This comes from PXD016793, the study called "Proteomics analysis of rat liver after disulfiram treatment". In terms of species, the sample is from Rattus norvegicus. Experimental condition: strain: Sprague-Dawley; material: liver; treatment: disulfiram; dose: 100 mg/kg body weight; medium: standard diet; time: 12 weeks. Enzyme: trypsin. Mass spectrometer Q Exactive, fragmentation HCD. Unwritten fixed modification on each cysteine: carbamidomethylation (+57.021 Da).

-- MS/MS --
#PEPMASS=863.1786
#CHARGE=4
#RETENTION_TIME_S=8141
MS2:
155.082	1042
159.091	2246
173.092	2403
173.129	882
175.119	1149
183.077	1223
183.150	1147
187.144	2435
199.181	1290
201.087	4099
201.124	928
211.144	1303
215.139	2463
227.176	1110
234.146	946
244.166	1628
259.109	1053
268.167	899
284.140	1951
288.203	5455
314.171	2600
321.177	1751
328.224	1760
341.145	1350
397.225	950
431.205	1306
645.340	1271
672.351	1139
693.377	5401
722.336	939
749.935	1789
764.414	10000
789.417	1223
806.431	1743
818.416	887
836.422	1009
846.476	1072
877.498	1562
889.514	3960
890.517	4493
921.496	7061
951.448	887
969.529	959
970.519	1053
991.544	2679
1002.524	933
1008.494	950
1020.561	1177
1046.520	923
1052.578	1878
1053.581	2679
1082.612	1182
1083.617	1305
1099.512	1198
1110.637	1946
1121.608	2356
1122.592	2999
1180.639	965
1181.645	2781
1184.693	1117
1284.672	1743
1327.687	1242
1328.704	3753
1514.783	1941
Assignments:
- 159.091: imm. W
- 173.092: a2
- 183.077: b2-H2O
- 201.087: b2
- 234.146: y2
- 314.171: b3
- 321.177: y3
- 672.351: b7
- 693.377: y7
- 764.414: y8
- 877.498: y9
- 991.544: y10
- 1008.494: y28^3
- 1099.512: b20-NH3^2
- 1122.592: y11
Peptide: EALLSSAVDHGSDEVKFWQDLMNIAGTTLSSK, probability 90%
Modifications: none; Elemental formula: C150H237N39O52S; Error: +0.9 ppm; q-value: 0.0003; Source protein: T-complex protein 1 subunit beta (Cct2, Q5XIM9); Protein positions: 139-170; Protein's organism: Rattus norvegicus
Likely interfering peptide: IPWFQYPIIYDIR/2 at m/z 862.46, with y1 175.119, b2 211.144, y2 288.203, b3 397.225, y7 889.514, y8 1052.578, y9 1180.639